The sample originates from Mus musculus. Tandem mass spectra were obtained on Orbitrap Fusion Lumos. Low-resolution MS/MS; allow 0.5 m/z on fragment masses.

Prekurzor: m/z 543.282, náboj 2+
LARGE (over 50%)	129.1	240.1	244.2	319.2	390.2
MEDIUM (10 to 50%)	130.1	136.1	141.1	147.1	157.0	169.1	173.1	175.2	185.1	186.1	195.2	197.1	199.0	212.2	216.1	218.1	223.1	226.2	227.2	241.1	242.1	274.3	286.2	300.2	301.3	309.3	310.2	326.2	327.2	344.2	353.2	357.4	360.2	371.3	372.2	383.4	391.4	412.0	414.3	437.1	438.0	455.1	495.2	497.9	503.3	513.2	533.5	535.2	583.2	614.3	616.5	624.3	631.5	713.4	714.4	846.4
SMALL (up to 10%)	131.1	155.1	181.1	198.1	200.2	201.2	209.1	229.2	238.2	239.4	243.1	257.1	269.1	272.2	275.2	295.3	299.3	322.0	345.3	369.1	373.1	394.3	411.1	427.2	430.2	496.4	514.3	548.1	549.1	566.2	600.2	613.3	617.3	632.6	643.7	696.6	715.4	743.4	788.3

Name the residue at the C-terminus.
Lysine, K.

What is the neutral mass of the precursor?
It comes to 1084.549 Da, via (m/z − 1.00728) × 2.

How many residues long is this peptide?
10 residues in total.

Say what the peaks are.
147.1	y_1 +K
218.1	y_2 +A
319.2	y_3 +T
390.2	y_4 +A
503.3	y_5 +I
631.5	y_6 +Q
846.4	y_8 +SQ
240.1	b_2 +[-17.0265]-QQ
327.2	b_3 +S
455.1	b_4 +Q
583.2	b_5 +Q
129.1	y_1-H2O
223.1	b_2-NH3
566.2	b_5-NH3
212.2	a_2
427.2	a_4
391.4	y_4 isotope

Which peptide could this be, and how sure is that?
1. [-17.0265]-QQSQQIATAK, probability 99%

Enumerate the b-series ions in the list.
b2, b3, b4 and b5.

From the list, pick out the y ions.
y1, y2, y3, y4, y5, y6 and y8.

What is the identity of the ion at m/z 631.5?
At m/z 631.5 the ion is y_6, which denotes the last 6 residues (QIATAK), charge 1+.